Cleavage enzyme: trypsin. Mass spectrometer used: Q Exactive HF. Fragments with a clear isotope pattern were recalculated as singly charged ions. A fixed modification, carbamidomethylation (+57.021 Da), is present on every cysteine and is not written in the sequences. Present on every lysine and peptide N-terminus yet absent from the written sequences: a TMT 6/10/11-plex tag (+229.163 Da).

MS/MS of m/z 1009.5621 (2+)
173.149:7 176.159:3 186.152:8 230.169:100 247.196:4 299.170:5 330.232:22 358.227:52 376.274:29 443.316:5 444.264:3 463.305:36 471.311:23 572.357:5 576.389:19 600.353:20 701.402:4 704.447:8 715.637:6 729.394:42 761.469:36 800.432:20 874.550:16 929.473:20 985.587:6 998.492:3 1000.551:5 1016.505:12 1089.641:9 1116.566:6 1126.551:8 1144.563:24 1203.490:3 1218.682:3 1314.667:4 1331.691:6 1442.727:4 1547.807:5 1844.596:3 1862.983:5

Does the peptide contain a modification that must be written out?
No, none to report.

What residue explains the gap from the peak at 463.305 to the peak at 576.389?
It works out to 113.084, which fits leucine or isoleucine (L/I) (residue mass 113.084).

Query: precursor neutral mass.
The expression (m/z − 1.00728) × 2 evaluates to 2017.110 Da.

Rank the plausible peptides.
QLEEAESQIGQLSK, 99%

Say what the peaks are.
* 230.169 = whole tag
* 299.170 = internal QIG
* 330.232 = a_1+
* 358.227 = b_1+
* 376.274 = y_1+
* 443.316 = a_2+
* 463.305 = y_2+
* 471.311 = b_2+
* 572.357 = a_3+
* 576.389 = y_3+
* 600.353 = b_3+
* 701.402 = a_4+
* 704.447 = y_4+
* 729.394 = b_4+
* 761.469 = y_5+
* 800.432 = b_5+
* 874.550 = y_6+
* 929.473 = b_6+
* 985.587 = y_7-NH3+
* 998.492 = b_7-H2O+
* 1000.551 = precursor-H2O++
* 1016.505 = b_7+
* 1089.641 = y_8+
* 1116.566 = a_8+
* 1126.551 = b_8-H2O+
* 1144.563 = b_8+
* 1218.682 = y_9+
* 1314.667 = b_10+
* 1442.727 = b_11+
* 1547.807 = y_12+

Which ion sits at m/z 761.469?
The identity of the m/z 761.469 peak is y_5+: the last 5 residues (GQLSK), charge 1+.